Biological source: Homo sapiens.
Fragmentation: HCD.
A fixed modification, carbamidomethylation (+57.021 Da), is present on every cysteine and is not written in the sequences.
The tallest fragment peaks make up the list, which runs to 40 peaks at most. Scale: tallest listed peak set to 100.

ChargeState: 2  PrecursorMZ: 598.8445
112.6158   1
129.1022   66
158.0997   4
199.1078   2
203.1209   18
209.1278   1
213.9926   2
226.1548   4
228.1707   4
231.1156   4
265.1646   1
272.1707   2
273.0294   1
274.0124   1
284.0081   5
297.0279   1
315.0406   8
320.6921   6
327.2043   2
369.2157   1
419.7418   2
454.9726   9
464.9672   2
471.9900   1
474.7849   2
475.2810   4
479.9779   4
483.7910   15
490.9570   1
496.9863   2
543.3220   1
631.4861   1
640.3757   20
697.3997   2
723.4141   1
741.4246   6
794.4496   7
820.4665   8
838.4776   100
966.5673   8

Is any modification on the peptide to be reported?
No, none to report.

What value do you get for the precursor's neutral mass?
Evaluating 2 × (m/z − 1.00728) gives 1195.674 Da.

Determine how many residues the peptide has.
The peptide has 11 residues.

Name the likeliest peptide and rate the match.
MVKPTPGLTPR
Match confidence: 0.99
Lower-ranked matches: none in contention

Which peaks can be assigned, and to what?
y(8) at 838.4776; y(6) at 640.3757; a(2) at 203.1209; y(9)^2+ at 483.7910; y(8)-H2O at 820.4665; y(9) at 966.5673; y(7) at 741.4246; y(6)^2+ at 320.6921; internal VK at 228.1707; internal KP at 226.1548; y(9)-NH3^2+ at 475.2810; b(2) at 231.1156; y(9)-H2O^2+ at 474.7849; internal PT at 199.1078; internal KPT at 327.2043; y(2) at 272.1707; y(8)^2+ at 419.7418; y(7)-H2O at 723.4141; y(5) at 543.3220

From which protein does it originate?
Borealin (CDCA8, Q53HL2), residues 181 to 191.

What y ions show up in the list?
y2, y5, y6, y7, y8 and y9.

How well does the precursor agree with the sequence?
We calculate m/z 598.8446, so the error is -0.2 ppm.

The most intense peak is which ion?
m/z 838.4776 is y(8): the last 8 residues (PTPGLTPR), charge 1+.